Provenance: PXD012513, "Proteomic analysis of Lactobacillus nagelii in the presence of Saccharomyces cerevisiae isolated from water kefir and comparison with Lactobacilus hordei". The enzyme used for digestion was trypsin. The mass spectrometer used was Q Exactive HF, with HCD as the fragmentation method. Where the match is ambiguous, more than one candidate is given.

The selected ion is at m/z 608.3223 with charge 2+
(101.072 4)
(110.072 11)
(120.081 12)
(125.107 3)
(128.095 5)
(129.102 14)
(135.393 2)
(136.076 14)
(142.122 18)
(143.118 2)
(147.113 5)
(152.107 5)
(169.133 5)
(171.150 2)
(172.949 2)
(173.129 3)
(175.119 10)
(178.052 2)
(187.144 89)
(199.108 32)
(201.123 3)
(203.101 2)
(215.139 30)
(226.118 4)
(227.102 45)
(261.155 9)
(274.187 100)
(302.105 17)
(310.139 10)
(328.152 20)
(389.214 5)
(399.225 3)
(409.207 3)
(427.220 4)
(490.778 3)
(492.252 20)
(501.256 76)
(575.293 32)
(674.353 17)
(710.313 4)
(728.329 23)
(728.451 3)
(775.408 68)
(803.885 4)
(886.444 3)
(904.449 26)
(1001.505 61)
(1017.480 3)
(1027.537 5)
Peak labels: y(2)+ (274.19), a(2)+ (187.14), y(8)++ (501.26), y(6)+ (775.41), y(8)+ (1001.51), internal-PE (227.10), internal-TP (199.11), y(4)+ (575.29), b(2)+ (215.14), y(7)+ (904.45), internal-PETVWD (728.33), internal-TPE (328.15), y(8)-H2O++ (492.25), internal-TPE-H2O (310.14), y(1)+ (175.12), y(3)+ (389.21), internal-PETV (427.22), y(7)-H2O+ (886.44), internal-TV-CO (173.13), internal-TV (201.12)
Best match: LTPETVWDVR (prob. 0.99)
Modifications: none
Precursor mass error: +0.4 ppm
Bond coverage: 7 of 9
Organism: Liquorilactobacillus hordei
Order not fixed by the main ion series: L1-T2, T5-V6